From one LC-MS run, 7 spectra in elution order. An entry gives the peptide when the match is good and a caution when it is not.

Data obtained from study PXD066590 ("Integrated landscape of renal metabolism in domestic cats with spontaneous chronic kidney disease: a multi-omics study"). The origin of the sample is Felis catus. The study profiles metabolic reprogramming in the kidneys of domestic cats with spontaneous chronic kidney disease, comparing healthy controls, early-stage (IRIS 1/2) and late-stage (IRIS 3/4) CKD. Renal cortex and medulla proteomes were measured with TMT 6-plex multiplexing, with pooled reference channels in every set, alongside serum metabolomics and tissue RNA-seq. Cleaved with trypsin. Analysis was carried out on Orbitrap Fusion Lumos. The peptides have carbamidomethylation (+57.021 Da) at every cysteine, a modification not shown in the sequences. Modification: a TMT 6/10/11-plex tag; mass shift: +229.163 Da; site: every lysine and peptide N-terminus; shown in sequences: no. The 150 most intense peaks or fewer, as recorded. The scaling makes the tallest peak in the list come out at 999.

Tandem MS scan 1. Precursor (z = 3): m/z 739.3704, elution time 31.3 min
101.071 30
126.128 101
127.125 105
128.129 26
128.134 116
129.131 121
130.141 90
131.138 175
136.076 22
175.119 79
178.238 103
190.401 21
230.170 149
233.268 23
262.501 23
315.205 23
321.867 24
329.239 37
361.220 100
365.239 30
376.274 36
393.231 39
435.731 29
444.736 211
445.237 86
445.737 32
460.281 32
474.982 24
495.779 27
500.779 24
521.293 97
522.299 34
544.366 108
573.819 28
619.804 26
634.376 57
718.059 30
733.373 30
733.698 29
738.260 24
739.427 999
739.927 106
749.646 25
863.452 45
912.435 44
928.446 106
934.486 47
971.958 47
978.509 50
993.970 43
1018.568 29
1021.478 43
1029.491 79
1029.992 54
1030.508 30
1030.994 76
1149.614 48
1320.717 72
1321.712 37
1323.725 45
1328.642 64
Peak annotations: none
Interpretation: none found
Observed mass: 2215.089 Da

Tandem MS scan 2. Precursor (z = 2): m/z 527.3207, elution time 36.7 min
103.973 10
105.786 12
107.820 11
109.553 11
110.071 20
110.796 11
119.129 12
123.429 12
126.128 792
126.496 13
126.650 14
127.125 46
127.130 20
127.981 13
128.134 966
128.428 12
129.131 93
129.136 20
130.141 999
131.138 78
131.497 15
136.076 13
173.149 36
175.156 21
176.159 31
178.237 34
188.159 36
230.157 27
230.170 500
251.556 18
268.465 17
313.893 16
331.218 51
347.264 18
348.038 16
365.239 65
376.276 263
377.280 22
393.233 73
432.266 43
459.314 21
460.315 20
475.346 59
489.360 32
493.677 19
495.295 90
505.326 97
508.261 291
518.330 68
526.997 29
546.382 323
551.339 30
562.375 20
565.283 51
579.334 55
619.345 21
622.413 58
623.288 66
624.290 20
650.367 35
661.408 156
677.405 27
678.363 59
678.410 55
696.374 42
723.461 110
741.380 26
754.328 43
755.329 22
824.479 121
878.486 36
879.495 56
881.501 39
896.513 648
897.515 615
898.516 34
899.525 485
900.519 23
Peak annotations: none
Interpretation: unidentified
Observed mass: 1052.627 Da

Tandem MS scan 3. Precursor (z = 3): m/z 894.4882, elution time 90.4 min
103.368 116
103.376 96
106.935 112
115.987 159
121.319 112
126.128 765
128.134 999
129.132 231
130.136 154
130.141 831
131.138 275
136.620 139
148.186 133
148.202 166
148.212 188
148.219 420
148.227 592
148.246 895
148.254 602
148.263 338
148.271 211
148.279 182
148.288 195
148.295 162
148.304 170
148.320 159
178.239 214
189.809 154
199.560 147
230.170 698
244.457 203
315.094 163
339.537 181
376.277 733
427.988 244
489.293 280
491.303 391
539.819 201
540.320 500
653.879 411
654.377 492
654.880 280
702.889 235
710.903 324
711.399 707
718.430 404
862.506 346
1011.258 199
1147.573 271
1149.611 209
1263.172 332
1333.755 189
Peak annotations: none
Interpretation: unassigned
Observed mass: 2680.443 Da

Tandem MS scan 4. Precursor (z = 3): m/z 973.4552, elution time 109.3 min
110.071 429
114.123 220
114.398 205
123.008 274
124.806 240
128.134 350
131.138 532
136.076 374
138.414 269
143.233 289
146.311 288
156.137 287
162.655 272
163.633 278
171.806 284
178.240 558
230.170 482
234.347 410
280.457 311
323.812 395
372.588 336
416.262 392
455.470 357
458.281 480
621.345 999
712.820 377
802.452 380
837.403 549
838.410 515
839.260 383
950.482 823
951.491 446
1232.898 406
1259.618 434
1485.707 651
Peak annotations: none
Interpretation: unassigned
Observed mass: 2917.344 Da

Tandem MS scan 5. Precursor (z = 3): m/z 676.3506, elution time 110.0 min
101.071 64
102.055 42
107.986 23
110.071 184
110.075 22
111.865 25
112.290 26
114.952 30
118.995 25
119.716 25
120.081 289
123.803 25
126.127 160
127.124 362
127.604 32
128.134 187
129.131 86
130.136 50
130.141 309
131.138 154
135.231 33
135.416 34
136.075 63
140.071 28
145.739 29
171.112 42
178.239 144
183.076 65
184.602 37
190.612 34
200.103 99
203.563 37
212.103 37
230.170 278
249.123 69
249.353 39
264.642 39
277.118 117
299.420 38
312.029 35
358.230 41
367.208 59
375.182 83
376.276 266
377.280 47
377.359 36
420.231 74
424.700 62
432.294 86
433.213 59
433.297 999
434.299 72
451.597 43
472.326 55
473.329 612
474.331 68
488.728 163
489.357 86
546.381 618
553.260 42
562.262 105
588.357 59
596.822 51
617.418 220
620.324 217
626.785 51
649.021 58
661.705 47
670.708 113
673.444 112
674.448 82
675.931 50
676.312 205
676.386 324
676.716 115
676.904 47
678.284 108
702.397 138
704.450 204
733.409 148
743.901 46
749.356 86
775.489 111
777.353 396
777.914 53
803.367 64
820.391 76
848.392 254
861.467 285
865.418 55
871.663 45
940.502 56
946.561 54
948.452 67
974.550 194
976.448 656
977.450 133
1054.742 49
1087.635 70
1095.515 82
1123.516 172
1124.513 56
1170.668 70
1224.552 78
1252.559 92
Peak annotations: none
Interpretation: no reliable match
Observed mass: 2026.030 Da

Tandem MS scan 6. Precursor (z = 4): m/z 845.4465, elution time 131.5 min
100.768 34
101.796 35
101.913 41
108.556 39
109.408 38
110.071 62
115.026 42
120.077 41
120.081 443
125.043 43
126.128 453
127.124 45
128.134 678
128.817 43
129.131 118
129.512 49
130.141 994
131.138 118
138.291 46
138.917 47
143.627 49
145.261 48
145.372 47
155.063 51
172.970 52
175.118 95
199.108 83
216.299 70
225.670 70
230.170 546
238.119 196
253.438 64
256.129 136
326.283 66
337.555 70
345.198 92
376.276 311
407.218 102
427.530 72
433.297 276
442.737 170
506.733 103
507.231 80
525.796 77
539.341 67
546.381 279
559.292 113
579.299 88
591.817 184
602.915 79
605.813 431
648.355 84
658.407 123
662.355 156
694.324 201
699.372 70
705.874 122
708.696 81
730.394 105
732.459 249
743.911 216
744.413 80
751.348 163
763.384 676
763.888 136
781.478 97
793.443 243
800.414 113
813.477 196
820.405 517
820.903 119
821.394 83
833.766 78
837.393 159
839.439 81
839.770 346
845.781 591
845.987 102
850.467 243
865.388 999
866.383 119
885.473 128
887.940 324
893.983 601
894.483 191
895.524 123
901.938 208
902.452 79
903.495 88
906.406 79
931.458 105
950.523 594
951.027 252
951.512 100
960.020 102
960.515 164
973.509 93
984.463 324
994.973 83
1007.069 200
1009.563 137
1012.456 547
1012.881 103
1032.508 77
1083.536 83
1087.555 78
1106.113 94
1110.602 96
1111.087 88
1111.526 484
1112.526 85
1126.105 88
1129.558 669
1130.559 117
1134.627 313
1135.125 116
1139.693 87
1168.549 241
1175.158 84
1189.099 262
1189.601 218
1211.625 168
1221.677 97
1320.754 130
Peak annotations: none
Interpretation: unidentified
Observed mass: 3377.757 Da

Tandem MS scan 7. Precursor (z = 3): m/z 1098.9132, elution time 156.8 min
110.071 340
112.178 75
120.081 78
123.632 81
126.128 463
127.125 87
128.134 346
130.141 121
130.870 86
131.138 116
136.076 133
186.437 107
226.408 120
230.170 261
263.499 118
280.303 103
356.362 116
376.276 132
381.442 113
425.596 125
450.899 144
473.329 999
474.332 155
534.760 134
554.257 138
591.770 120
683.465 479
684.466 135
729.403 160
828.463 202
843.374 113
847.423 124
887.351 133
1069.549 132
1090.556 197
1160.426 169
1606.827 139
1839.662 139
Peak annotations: none
Interpretation: unknown
Observed mass: 3293.718 Da